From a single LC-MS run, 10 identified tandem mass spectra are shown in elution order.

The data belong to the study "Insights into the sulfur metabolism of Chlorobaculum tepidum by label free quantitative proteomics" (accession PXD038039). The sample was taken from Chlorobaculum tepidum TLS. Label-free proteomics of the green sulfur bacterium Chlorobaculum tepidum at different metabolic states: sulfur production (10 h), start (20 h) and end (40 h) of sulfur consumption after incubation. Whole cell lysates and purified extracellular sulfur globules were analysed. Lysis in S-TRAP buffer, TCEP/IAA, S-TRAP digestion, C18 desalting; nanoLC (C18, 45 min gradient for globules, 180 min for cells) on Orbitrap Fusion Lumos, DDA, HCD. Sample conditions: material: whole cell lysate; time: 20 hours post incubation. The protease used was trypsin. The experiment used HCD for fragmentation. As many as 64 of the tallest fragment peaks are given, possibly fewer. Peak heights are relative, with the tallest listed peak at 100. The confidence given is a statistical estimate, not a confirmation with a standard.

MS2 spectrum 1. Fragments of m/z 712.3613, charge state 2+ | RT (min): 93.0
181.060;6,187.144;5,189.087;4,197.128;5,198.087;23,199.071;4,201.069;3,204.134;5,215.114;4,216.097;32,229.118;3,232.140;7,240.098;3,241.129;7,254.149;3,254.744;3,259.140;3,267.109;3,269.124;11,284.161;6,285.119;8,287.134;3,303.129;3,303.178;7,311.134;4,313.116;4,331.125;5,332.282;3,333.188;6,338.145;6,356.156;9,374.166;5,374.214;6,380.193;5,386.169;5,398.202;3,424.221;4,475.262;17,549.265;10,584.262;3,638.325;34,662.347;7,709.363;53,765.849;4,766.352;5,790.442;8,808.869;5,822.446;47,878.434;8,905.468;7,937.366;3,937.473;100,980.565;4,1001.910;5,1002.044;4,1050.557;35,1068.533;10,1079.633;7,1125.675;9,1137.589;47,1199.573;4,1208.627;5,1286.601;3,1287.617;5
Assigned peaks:
y2	232.14
y3	303.18
y4	374.21
y5	475.26
y6	638.33
y7	709.36
y8	822.45
y9	937.47
y10	1050.56
y11	1137.59
y12	1208.63
b3	216.10
b4	287.13
b5	374.17
y2-NH3	215.11
b3-H2O	198.09
b4-H2O	269.12
b5-H2O	356.16
b7-H2O	584.26
a4	259.14
internal-ID	229.12
internal-GSAS	303.13
Candidate sequences:
1. AGSASIDLAYTAAGR | 99%
Mods: none
Elemental formula: C60H98N18O22
Monoisotopic mass: 1422.7103 Da
Protein: Inositol-1-monophosphatase (suhB, Q8KBX1)
Observed mass: 1422.708 Da

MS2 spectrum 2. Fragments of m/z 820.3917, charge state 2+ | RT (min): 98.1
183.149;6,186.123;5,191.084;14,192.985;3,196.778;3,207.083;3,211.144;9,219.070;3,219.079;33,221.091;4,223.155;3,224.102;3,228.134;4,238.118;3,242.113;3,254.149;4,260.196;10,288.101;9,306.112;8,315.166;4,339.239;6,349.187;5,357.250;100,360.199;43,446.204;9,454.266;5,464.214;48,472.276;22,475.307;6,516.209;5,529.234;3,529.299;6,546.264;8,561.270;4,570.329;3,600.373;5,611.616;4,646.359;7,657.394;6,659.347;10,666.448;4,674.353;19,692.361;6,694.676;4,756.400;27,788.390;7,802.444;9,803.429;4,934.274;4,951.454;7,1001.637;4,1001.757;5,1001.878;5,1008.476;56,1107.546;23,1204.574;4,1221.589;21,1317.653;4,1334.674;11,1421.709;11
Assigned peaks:
y3	360.20
y5	546.26
y6	659.35
y7	788.39
y8	951.45
y9	1008.48
y10	1107.55
y11	1221.59
y12	1334.67
y13	1421.71
b2	219.08
b3	306.11
y5-NH3	529.23
y12-NH3	1317.65
b3-CH4SO	242.11
b3-H2O	288.10
b5-NH3	516.21
a2	191.08
internal-GY	221.09
internal-LN	228.13
internal-SLN	315.17
Candidate sequences:
1. M[Oxidation]ASLNVGYEIADGQR | 99%
Mods: oxidation on M1
Elemental formula: C68H110N20O25S
Monoisotopic mass: 1638.7672 Da
Protein: TonB-dependent receptor-related protein (CT0935, Q8KDV9)
Observed mass: 1638.769 Da

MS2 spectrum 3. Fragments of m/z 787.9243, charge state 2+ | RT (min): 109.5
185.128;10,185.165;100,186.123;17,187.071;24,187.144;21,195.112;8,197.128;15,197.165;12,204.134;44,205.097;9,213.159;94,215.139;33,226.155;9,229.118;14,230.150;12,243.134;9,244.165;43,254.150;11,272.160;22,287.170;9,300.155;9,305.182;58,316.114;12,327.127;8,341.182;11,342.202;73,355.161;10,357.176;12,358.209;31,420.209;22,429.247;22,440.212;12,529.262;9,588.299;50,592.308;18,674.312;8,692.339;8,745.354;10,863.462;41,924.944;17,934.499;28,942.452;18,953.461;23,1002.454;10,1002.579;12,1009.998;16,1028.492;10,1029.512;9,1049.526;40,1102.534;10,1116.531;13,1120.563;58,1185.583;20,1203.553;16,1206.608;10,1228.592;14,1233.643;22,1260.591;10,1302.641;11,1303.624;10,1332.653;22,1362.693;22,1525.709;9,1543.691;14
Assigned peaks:
y2	244.17
y3	358.21
y4	429.25
y5	592.31
y8	863.46
y9	934.50
y10	1049.53
y11	1120.56
y12	1233.64
y13	1362.69
b2	213.16
b3	342.20
y2-H2O	226.16
y3-NH3	341.18
a2	185.17
internal-IA	185.13
internal-AD	187.07
internal-TL-CO	187.14
internal-TL-H2O	197.13
internal-TL	215.14
internal-VE	229.12
internal-EI	243.13
internal-GTL-H2O	254.15
internal-GTL	272.16
internal-IAD	300.16
Candidate sequences:
1. IVEIADAGTLYANPK | 99%
Mods: none
Elemental formula: C71H115N17O23
Monoisotopic mass: 1573.8352 Da
Protein: Peptide ABC transporter, ATP-binding protein (CT1645, Q8KBY7)
Observed mass: 1573.834 Da
Likely interfering peptide: KTLGLGEESIFSRPEQPADTGK/3 at m/z 787.41, with y2 204.13, b2 230.15, y3 305.18, y4 420.21, y6 588.30, y9 942.45, y11 1185.58, y12 1332.65

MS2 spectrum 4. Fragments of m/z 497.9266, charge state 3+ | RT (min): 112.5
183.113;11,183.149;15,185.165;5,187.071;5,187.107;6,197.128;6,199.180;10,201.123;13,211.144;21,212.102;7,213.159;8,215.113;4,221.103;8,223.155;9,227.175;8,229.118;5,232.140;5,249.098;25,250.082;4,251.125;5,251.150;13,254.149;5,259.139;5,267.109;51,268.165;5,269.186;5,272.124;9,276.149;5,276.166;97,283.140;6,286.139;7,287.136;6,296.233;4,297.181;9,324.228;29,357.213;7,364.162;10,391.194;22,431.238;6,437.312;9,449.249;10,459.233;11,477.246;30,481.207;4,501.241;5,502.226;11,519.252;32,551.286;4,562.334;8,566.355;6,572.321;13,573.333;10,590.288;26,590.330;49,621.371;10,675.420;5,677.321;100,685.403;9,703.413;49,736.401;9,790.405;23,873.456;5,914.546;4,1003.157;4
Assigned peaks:
y5	621.37
y6	736.40
y7	873.46
y9²⁺	551.29
b2	276.17
b3	391.19
b2-NH3	259.14
Candidate sequences:
1. KFDDIHDLYGIR | 90%
Mods: none
Elemental formula: C68H102N18O20
Monoisotopic mass: 1490.7518 Da
Protein: GTP pyrophosphokinase (relA, Q8KC80)
Observed mass: 1490.758 Da
Likely interfering peptide: EHPLILLSAQDTR/3 at m/z 498.28, with b2 267.11, b3 364.16, b4 477.25, y4 519.25, y5 590.29, b5 590.33, y6 677.32, b6 703.41, y7 790.41

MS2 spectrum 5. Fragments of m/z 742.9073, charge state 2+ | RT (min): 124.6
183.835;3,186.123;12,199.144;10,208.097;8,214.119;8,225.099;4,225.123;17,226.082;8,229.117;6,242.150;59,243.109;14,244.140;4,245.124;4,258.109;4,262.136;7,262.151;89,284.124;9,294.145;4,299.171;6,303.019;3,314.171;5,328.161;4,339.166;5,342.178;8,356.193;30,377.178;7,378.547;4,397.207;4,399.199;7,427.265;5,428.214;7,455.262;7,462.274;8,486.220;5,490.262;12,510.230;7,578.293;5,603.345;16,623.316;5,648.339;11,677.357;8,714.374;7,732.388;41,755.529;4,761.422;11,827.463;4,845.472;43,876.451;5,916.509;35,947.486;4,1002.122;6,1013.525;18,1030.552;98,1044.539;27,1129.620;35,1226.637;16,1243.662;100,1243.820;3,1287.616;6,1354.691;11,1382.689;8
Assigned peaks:
y2	262.15
y3	377.18
y4	490.26
y5	603.35
y6	732.39
y7	845.47
y8	916.51
y9	1030.55
y10	1129.62
y11	1243.66
b2	242.15
b3	356.19
b4	455.26
y2-H2O	244.14
y2-NH3	245.12
y6-H2O	714.37
y7-H2O	827.46
y9-NH3	1013.53
y11-NH3	1226.64
y12-NH3	1354.69
y12-H2O²⁺	677.36
b2-NH3	225.12
b3-NH3	339.17
b6-NH3	623.32
a4	427.27
internal-NV-CO	186.12
internal-NV	214.12
internal-LD	229.12
internal-QN	243.11
internal-NAI	299.17
internal-AIE	314.17
internal-NVN	328.16
internal-QNV	342.18
internal-NVNA	399.20
internal-NAIE	428.21
Candidate sequences:
1. IQNVNAIEILDSR | 99%
Mods: none
Elemental formula: C63H109N19O22
Monoisotopic mass: 1483.7995 Da
Protein: Enolase 1 (eno1, Q8KB35)
Observed mass: 1483.800 Da
Likely interfering peptide: VVENPADIGEAMLK/2 at m/z 743.38, with b2 199.14, y4 462.27, y6 648.34, y7 761.42, y8 876.45, y9 947.49, y10 1044.54, y12 1287.62

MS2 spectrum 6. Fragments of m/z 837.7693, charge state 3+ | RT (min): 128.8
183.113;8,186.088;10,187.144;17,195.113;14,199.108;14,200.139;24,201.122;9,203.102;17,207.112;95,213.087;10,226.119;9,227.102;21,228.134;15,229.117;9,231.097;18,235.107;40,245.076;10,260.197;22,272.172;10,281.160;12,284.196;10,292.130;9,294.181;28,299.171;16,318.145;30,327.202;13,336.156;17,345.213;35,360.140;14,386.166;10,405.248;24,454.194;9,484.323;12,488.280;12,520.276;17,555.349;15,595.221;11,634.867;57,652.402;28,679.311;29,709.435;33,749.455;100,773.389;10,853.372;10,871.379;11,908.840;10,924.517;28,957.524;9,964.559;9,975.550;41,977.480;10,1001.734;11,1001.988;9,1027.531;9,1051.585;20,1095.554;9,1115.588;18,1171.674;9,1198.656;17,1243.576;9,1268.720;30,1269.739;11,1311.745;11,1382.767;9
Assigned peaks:
y3	345.21
y5	555.35
y6	652.40
y7	749.46
y9	975.55
y9²⁺	488.28
y11	1171.67
y12	1268.72
y12²⁺	634.87
b14	1243.58
y3-H2O	327.20
b10-H2O	871.38
internal-PPV	294.18
internal-PPPL	405.25
internal-PPVPE	520.28
Candidate sequences:
1. TASSPESGTAPSGLPPVPEPPPLPTK | 90%
Mods: none
Elemental formula: C112H179N27O38
Monoisotopic mass: 2510.2904 Da
Protein: DNA polymerase III subunit gamma/tau (dnaZX, Q8KCT6)
Observed mass: 2510.286 Da

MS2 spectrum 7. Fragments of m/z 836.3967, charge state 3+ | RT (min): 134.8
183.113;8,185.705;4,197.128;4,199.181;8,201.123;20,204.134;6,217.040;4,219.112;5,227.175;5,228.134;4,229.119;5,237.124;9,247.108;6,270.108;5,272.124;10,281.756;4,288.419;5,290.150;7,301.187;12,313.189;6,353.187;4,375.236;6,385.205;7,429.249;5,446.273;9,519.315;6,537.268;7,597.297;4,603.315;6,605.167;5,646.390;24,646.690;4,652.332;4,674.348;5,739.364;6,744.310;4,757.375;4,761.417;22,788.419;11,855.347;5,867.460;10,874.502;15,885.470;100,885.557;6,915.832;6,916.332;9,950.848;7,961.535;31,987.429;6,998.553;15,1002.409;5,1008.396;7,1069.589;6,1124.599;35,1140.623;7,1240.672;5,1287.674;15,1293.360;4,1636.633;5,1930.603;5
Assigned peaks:
y3	375.24
y4	446.27
y6	646.39
y7	761.42
y8	874.50
y9	961.54
y10	1124.60
b2	201.12
y4-NH3	429.25
b2-H2O	183.11
b10-H2O	987.43
Candidate sequences:
1. VTEDSADTSVNTYYSIDSIASIR | 90%
Mods: none
Elemental formula: C106H167N27O43
Monoisotopic mass: 2506.1711 Da
Protein: Uncharacterized protein (CT0710, Q8KEH9)
Observed mass: 2506.168 Da

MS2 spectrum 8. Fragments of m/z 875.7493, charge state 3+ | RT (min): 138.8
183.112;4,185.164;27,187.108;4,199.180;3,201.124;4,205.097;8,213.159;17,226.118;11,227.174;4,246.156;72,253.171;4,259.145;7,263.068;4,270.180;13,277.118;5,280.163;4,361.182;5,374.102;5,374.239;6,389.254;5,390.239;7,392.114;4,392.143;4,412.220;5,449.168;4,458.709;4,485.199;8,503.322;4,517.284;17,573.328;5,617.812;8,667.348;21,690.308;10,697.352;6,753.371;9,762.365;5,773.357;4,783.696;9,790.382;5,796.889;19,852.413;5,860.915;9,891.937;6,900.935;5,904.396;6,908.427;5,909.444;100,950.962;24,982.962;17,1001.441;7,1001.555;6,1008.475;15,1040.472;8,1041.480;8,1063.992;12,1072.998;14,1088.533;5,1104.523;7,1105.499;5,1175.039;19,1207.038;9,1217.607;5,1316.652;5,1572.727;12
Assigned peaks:
y2	246.16
y3	361.18
y4	517.28
y4²⁺	259.15
y7	790.38
y11²⁺	617.81
y12²⁺	667.35
y14²⁺	753.37
y15²⁺	796.89
y16²⁺	860.92
y17²⁺	909.44
y18²⁺	982.96
y19²⁺	1040.47
y22²⁺	1207.04
b2	213.16
b3	270.18
y7-NH3	773.36
y8-NH3	904.40
y12-NH3	1316.65
y17-NH3²⁺	900.94
y18-CH4SO²⁺	950.96
y19-CH4SO²⁺	1008.48
y22-CH4SO²⁺	1175.04
a2	185.16
internal-TV-H2O	183.11
internal-TV	201.12
internal-GF	205.10
internal-PQ	226.12
internal-DM[Oxidation]	263.07
internal-FE	277.12
internal-EDM[Oxidation]-H2O	374.10
internal-EDM[Oxidation]	392.11
internal-FED	392.14
internal-GFED	449.17
internal-PQSGD	485.20
Candidate sequences:
1. VLGFEDM[Oxidation]PQSGDVLTVMASDRDAR | 99%
Mods: oxidation on M7
Elemental formula: C109H177N31O40S2
Monoisotopic mass: 2624.2211 Da
Protein: Translation initiation factor IF-2 (infB, Q8KFT1)
Observed mass: 2624.226 Da

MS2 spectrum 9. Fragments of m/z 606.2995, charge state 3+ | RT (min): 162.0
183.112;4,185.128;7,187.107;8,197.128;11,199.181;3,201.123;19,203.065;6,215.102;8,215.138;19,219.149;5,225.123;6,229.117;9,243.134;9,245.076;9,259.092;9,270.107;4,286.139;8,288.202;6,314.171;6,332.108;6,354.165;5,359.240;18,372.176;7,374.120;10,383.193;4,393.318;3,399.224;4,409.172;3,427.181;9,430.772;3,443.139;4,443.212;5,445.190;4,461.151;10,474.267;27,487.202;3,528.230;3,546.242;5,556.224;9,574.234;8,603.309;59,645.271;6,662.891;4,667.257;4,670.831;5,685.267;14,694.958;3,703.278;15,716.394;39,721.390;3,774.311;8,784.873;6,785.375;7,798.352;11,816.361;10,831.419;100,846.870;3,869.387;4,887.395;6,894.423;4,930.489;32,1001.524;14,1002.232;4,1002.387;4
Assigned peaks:
y2	288.20
y3	359.24
y4	474.27
y5	603.31
y6	716.39
y7	831.42
y8	930.49
y9	1001.52
b2	243.13
b4	445.19
b5	574.23
b6	703.28
b7	816.36
b8	887.40
b2-H2O	225.12
b4-H2O	427.18
b5-H2O	556.22
b6-H2O	685.27
b7-H2O	798.35
b8-H2O	869.39
a2	215.14
a5	546.24
internal-LS-H2O	183.11
internal-LA	185.13
internal-VD-CO	187.11
internal-LS	201.12
internal-SD	203.07
internal-VD	215.10
internal-DI	229.12
internal-DE	245.08
internal-EE	259.09
internal-AVD	286.14
internal-ELA	314.17
internal-SDE	332.11
internal-EEL-H2O	354.17
internal-EEL	372.18
internal-DEE	374.12
internal-LAVD	399.22
internal-EELA	443.21
internal-SDEE	461.15
internal-DEEL	487.20
Candidate sequences:
1. ELSDEELAVDIEDAIR | 99%
Mods: none
Elemental formula: C76H125N19O32
Monoisotopic mass: 1815.8738 Da
Protein: Uncharacterized protein (CT1773, Q8KBL3)
Observed mass: 1815.877 Da

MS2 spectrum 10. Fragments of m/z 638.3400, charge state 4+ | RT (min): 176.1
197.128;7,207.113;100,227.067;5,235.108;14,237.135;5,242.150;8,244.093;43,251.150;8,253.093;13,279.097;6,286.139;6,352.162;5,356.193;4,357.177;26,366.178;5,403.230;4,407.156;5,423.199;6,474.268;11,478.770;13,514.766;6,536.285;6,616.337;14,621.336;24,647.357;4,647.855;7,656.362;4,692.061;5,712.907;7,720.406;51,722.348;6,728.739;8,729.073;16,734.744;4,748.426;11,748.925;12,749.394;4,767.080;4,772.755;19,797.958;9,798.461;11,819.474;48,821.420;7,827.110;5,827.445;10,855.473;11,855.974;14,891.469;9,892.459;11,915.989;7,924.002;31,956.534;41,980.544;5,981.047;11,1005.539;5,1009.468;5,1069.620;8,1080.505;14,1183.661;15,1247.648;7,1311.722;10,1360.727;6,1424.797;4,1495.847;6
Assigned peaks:
y3	403.23
y4	474.27
y5	621.34
y6	720.41
y7	819.47
y8	956.53
y8²⁺	478.77
y9	1069.62
y10	1183.66
y11	1311.72
y11²⁺	656.36
y12	1424.80
y12²⁺	712.91
y13	1495.85
y13²⁺	748.43
y14²⁺	797.96
y15²⁺	855.47
y16²⁺	924.00
y16³⁺	616.34
y17²⁺	980.54
y20³⁺	772.76
y21³⁺	827.11
b2	235.11
b16²⁺	915.99
y11-H2O²⁺	647.36
y11-NH3²⁺	647.86
a2	207.11
internal-HV	237.14
internal-QL	242.15
internal-DQ	244.09
internal-IH	251.15
internal-HD	253.09
internal-YD	279.10
internal-DVA	286.14
internal-HDV	352.16
internal-LQN	356.19
internal-DQL	357.18
internal-IHD	366.18
internal-YDQ	407.16
internal-HDVA	423.20
y13²⁺ isotope	748.93
y14²⁺ isotope	798.46
y21³⁺ isotope	827.45
y15²⁺ isotope	855.97
y17²⁺ isotope	981.05
Candidate sequences:
1. AYDQLIHDVALQNLHVVFAIDR | 99%
Mods: none
Elemental formula: C116H180N32O33
Monoisotopic mass: 2549.3391 Da
Protein: 1-deoxy-D-xylulose-5-phosphate synthase (dxs, Q8KFI9)
Observed mass: 2549.331 Da